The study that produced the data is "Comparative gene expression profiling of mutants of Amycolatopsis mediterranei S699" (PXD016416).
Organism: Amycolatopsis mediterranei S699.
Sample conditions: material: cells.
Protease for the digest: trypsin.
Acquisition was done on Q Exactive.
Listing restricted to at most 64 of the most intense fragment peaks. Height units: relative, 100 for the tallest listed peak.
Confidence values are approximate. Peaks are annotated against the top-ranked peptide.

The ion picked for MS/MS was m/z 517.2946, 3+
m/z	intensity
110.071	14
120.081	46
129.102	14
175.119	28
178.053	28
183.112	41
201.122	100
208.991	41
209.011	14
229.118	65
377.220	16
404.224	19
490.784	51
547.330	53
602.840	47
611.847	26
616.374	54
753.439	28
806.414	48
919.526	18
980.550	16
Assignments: 175.119 = y1, 404.224 = y4, 616.374 = y6, 753.439 = y7, 377.220 = y7^2, 980.550 = y10, 490.784 = y10^2, 547.330 = y11^2, 611.847 = y12^2, 229.118 = b2, 602.840 = y12-H2O^2, 201.122 = a2, 110.071 = imm(H)
Shortlist:
#1 EVVELGGLHVIGTAR (99%)
Error: -0.3 ppm
Bonds covered: 8 of 14
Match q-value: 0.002
Taxon: Amycolatopsis mediterranei
Specificity: one end was not made by the enzyme
Order not shown by the fragments: E1-V2, G6-L8, V10-I11, G12-A14